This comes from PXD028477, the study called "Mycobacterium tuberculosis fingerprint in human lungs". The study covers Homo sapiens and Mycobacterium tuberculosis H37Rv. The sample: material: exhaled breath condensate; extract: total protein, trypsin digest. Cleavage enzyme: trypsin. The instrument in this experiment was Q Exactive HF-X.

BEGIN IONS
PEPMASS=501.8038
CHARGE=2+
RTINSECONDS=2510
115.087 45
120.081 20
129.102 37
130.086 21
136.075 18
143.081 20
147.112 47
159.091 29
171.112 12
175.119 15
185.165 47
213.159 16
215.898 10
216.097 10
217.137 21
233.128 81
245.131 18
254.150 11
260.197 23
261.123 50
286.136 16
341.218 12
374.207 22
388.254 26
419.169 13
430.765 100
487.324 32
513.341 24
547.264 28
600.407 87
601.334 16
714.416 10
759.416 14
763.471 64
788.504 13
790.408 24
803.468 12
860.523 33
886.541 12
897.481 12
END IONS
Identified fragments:
147.112  y1
260.197  y2
388.254  y4
487.324  y5
600.407  y6
763.471  y7
860.523  y8
430.765  y8^2+
143.081  b2
129.102  y1-H2O
130.086  y1-NH3
115.087  a2
185.165  int(LV-CO)
213.159  int(LV)
233.128  int(PY-CO)
261.123  int(PY)
341.218  int(LVGA)
374.207  int(PYL)
601.334  int(PYLVGA)
136.075  Imm-Y
Sequences that fit:
1. AAPYLVGALK 0.99
Elemental formula: C48H79N11O12 | Mass error: +2.1 ppm | Explained intensity: 71% | Cleavages seen: 7 of 9 | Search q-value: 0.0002 | Organism: Mycobacterium tuberculosis | Measured neutral mass: 1001.593 Da